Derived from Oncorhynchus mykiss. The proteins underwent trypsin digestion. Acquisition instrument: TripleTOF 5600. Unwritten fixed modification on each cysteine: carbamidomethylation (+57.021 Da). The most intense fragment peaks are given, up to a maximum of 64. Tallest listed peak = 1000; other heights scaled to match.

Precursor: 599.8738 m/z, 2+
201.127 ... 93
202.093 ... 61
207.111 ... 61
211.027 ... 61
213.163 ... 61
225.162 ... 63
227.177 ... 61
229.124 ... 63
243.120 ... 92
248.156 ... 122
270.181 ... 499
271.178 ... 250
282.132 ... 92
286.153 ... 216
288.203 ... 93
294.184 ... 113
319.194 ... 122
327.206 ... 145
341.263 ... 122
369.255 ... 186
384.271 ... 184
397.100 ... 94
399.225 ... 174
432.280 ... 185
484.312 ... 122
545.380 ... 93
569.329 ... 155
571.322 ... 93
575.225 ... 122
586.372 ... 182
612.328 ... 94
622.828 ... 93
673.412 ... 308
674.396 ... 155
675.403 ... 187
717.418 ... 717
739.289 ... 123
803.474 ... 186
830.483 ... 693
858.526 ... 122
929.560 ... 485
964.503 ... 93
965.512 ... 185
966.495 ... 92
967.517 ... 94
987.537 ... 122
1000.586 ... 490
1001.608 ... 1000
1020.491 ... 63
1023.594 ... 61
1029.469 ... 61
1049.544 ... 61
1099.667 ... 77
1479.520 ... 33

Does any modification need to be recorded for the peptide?
Modifications to report: none.

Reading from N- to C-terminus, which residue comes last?
Lysine, written K.

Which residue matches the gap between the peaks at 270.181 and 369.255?
The difference is 99.074, which corresponds to valine (V), residue mass 99.068.

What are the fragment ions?
248.156 (y2 +TK) | 319.194 (y3 +A) | 432.280 (y4 +L) | 717.418 (y7 +GDL) | 830.483 (y8 +I) | 929.560 (y9 +V) | 1000.586 (y10 +A) | 1099.667 (y11 +V) | 270.181 (b3 +VVA) | 369.255 (b4 +V) | 399.225 (internal-IGDL)

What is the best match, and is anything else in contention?
VVAVIGDLLATK - 99%